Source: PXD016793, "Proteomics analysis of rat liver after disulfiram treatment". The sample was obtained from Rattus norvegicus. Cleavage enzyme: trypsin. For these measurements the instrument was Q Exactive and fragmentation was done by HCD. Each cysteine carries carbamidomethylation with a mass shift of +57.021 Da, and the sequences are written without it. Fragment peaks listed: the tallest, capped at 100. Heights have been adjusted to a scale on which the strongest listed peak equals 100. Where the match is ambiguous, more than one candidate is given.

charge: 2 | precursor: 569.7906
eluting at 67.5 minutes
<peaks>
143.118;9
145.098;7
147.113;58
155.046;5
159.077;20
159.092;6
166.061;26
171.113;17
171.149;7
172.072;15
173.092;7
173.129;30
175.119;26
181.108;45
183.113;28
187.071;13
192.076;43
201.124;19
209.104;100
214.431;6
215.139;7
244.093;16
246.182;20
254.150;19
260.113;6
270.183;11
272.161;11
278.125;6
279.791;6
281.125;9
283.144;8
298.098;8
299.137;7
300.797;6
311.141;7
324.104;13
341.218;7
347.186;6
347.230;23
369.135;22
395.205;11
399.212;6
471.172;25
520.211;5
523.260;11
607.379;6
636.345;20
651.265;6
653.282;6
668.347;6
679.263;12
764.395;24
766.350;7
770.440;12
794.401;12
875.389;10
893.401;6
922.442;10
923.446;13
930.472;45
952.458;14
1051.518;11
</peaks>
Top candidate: AHCYFITVK (99%)
Molecular formula: C53H79N13O13S
Theoretical neutral mass: 1137.5641 Da
Precursor error: +2.2 ppm
Explained intensity: 39%
Bond coverage: 7 of 8
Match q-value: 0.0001
Protein match: Peroxisomal acyl-coenzyme A oxidase 2 (Acox2, P97562)
Organism: Rattus norvegicus
Observed mass: 1137.567 Da
Residues the ladder does not order: A1-H2
Peak identities:
b2 209.104
y1 147.113
y7 930.472
a2 181.108
CYF internal 471.172
y3 347.230
b3 369.135
y2 246.182
b5 679.263
y6 770.440
b7-H2O 875.389
b7 893.401
y5 607.379
Another precursor seems to contribute: DAGMQLQGYR (2+, m/z 569.77): y1 175.119, b2 187.071, b3 244.093, y3 395.205, y4 523.260, y5 636.345